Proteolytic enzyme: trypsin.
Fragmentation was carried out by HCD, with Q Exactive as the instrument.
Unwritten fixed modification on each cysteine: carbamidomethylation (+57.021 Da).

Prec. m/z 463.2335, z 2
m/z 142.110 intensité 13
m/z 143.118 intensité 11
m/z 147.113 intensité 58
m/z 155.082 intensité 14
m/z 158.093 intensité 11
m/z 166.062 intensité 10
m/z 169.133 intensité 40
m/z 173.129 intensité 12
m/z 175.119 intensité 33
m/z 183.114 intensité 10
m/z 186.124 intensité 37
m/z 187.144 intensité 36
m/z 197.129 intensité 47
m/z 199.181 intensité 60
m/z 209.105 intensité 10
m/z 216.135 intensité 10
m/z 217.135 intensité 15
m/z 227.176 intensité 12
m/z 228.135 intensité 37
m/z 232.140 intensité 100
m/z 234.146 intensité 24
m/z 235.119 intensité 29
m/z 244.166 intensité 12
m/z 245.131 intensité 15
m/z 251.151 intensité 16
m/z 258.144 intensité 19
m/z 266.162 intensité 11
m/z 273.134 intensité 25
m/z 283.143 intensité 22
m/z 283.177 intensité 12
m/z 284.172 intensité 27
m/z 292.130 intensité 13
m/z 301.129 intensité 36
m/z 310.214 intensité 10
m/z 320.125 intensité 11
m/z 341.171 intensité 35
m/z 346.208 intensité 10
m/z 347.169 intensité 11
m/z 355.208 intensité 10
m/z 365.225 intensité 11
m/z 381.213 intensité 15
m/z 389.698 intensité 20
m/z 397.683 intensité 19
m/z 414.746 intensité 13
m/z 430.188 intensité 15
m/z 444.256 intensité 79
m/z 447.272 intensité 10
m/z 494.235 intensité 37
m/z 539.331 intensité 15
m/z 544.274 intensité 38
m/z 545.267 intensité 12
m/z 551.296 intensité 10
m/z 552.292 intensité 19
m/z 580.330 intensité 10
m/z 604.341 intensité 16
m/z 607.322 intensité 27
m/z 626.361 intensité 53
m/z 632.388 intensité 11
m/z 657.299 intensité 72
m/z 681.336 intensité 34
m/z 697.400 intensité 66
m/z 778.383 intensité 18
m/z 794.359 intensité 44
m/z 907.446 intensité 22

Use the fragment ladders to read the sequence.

For precursor m/z 463.2335 and charge 2+: neutral mass 924.452 Da.

The y-ion series, read from the C-terminus, with a start of 19.018 (water plus a proton):
y1 147.113: +128.095 = K
y2 234.146: +87.033 = S
y3 381.213: +147.067 = F
y4 544.274: +163.061 = Y
y5 681.336: +137.062 = H
y6 778.383: +97.047 = P
Subtract the last y ion from the whole peptide (MH+): 147.08 = F

Result: FPHYFSK, 924.449 Da (calculated).

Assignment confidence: confident
Matched peaks: 147.113 = y1; 234.146 = y2; 381.213 = y3; 544.274 = y4; 681.336 = y5; 341.171 = y5²⁺; 778.383 = y6; 389.698 = y6²⁺; 245.131 = b2; 273.134 = b4²⁺; 216.135 = y2-H2O; 217.135 = a2